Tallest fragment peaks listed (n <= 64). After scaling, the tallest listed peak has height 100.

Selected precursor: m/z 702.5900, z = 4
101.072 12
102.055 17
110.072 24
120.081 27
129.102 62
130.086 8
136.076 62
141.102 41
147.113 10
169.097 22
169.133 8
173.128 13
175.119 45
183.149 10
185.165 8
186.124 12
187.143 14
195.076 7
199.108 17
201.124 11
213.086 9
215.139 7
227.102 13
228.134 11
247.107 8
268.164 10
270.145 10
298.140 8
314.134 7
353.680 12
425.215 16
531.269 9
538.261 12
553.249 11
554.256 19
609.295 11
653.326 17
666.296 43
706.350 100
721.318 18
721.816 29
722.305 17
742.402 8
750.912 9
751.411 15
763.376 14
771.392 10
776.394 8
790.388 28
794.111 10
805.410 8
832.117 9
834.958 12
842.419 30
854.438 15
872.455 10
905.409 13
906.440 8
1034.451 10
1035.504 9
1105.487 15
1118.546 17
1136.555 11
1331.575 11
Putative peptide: EGTLRVDTYTLVQPEAEDHVESYR, firm
Formula: C121H187N33O44
Calculated monoisotopic mass: 2806.3410 Da
Precursor mass error: -3.6 ppm
Protein: NFX1-type zinc finger-containing protein 1 (ZNFX1, Q9P2E3)
Protein's organism: Homo sapiens
Residues whose order the peaks leave open: E1-D7, L11-Q13, P14-E15, S22-Y23
Annotation: 101.07 is imm Q, 102.06 is a1, 110.07 is imm H, 136.08 is imm Y, 175.12 is y1, 187.14 is int. TL-CO, 199.11 is int. PE-CO, 215.14 is int. TL, 227.10 is int. PE, 228.13 is int. VQ, 298.14 is int. PEA, 425.22 is y3, 553.25 is y9++, 554.26 is y4, 653.33 is y5, 666.30 is y11++, 721.32 is y12-H2O++, 721.82 is y12-NH3++, 771.39 is b7, 790.39 is y6, 854.44 is b8-H2O, 872.46 is b8, 905.41 is y7, 1034.45 is y8, 1035.50 is b9, 1105.49 is y9, 1118.55 is b10-H2O, 1136.56 is b10, 1331.58 is y11

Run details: The sample analysed here came from Homo sapiens. Recorded for this sample: material: fibroblast cells; treatment: interleukin 1-beta; extract: nuclear protein fraction; method: data-dependent LC-MS/MS, Q Exactive, label-free. Peptides were generated by digestion with trypsin. Fragmentation | HCD.